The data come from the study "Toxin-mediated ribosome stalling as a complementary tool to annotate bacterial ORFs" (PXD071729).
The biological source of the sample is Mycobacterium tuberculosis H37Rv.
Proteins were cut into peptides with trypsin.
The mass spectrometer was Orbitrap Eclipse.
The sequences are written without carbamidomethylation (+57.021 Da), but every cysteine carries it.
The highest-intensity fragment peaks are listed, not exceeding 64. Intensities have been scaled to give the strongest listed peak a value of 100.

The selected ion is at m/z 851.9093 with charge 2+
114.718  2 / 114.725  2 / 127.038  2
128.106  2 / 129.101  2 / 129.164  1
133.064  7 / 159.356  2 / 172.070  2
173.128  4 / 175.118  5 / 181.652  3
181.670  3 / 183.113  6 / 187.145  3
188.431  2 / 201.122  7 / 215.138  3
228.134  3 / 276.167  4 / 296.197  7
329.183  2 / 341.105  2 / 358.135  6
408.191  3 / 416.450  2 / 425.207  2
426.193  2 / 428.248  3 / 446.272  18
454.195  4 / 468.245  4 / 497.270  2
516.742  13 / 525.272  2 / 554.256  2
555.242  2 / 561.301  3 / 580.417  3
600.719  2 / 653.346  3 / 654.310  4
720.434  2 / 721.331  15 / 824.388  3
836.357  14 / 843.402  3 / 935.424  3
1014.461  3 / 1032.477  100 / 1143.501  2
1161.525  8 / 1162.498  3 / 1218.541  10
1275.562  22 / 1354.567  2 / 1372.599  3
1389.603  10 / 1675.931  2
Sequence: VTLNGGEPVDCDGLTR
How sure: 99%
Modifications: only the fixed ones | Formula: C69H115N21O27S | Mass error: +2.8 ppm | Intensity explained: 79% | Protein match: Medium/long-chain-fatty-acid--[acyl-carrier-protein] ligase MbtM (mbtM, P9WQ41) | Organism: Mycobacterium tuberculosis | Order not shown by the fragments: V1-T2, G13-L14
Fragment ions: 1032.477 y9 | 1275.562 y12 | 446.272 y4 | 721.331 y6 | 836.357 y7 | 516.742 y9^2 | 1218.541 y11 | 1389.603 y13 | 1161.525 y10 | 296.197 b3-H2O | 201.122 b2 | 358.135 internal NGGE | 183.113 b2-H2O | 175.118 y1 | 173.128 a2 | 654.310 b7-NH3 | 276.167 y2 | 468.245 b5-NH3 | 561.301 y5 | 1014.461 y9-H2O | 228.134 internal LN | 187.145 internal TL-CO | 215.138 internal TL | 935.424 y8 | 428.248 b4 | 172.070 internal NG | 1143.501 y10-H2O | 329.183 internal TLN